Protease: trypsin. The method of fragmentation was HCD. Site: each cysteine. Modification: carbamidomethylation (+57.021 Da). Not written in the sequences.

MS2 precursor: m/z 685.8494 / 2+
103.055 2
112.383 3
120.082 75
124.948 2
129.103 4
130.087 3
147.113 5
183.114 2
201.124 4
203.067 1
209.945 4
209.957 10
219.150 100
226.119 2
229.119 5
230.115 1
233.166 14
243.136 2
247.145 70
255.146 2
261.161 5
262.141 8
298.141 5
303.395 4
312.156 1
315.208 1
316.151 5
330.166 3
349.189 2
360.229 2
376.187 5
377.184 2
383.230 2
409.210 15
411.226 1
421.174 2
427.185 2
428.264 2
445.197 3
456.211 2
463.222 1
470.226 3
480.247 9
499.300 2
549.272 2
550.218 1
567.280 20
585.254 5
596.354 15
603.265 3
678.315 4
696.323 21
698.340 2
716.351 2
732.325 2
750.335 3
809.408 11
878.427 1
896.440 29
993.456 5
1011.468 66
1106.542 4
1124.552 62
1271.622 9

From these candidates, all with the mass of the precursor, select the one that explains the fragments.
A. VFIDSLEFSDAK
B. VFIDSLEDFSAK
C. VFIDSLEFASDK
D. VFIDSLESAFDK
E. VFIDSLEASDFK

D = VFIDSLESAFDK. Matched ions (b and y): 10 for A, 10 for B, 11 for C, 13 for D and 11 for E.

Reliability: 99%
Peaks accounted for: 219.15 -> a2 | 120.08 -> Imm-F | 247.15 -> b2 | 1011.47 -> y9 | 1124.55 -> y10 | 896.44 -> y8 | 696.32 -> y6 | 567.28 -> y5 | 409.21 -> y3 | 233.17 -> internal-FI-CO | 809.41 -> y7 | 1271.62 -> y11 | 480.25 -> y4 | 262.14 -> y2 | 229.12 -> internal-ID | 147.11 -> y1 | 298.14 -> internal-IDS-H2O | 316.15 -> internal-IDS | 376.19 -> internal-FID | 261.16 -> internal-FI | 993.46 -> y9-H2O | 1106.54 -> y10-H2O | 201.12 -> internal-SL | 129.10 -> y1-H2O | 678.32 -> y6-H2O | 445.20 -> internal-DSLE | 130.09 -> y1-NH3 | 330.17 -> internal-SLE | 421.17 -> internal-SAFD | 360.23 -> b3 | 183.11 -> internal-SL-H2O | 243.14 -> internal-LE | 549.27 -> y5-H2O | 463.22 -> y4-NH3 | 878.43 -> y8-H2O | 203.07 -> internal-DS | 312.16 -> internal-SLE-H2O